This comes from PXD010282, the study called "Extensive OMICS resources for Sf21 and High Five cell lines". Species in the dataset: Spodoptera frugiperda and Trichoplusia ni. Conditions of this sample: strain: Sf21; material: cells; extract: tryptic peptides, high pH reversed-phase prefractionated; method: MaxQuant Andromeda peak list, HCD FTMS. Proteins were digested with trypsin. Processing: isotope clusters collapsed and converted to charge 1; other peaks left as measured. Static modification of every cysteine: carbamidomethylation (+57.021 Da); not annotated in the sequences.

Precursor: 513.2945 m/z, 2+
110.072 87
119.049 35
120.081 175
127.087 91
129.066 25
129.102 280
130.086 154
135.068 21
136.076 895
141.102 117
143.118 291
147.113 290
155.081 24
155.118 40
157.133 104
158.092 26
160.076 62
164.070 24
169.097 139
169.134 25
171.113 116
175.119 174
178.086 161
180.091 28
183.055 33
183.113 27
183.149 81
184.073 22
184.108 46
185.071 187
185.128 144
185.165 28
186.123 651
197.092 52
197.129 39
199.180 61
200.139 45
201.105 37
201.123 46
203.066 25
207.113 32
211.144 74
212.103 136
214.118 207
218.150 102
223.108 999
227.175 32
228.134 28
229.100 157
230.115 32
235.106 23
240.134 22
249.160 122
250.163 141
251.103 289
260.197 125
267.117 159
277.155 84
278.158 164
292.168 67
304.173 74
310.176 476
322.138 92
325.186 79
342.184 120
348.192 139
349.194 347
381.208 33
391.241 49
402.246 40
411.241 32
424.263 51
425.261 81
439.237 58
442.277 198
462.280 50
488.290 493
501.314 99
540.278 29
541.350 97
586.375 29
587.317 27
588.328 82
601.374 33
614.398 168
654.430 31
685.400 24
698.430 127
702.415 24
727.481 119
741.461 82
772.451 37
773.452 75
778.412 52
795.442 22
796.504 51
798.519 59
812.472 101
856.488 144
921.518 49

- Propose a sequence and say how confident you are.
  NVNPLPMIK
Assignment confidence: firm

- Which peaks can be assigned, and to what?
  129.102,y1-H2O+
130.086,y1-NH3+
147.113,y1+
186.123,a2+
197.092,b2-NH3+
214.118,b2+
260.197,y2+
391.241,y3+
488.290,y4+
601.374,y5+
698.430,y6+
795.442,y7-NH3+
812.472,y7+

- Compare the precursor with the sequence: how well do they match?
  The calculated m/z is 513.2942, so the error is +0.5 ppm.

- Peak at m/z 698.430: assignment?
  Assignment for m/z 698.430: y6+, i.e. the last 6 residues (PLPMIK), charge 1+.

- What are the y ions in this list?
  y1, y2, y3, y4, y5, y6 and y7.

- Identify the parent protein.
  Transcription initiation factor TFIID subunit 9 (LOC118271776, A0A9R0ELS3, Spodoptera frugiperda), residues 104 to 112 (other genes whose proteins hold it: 1).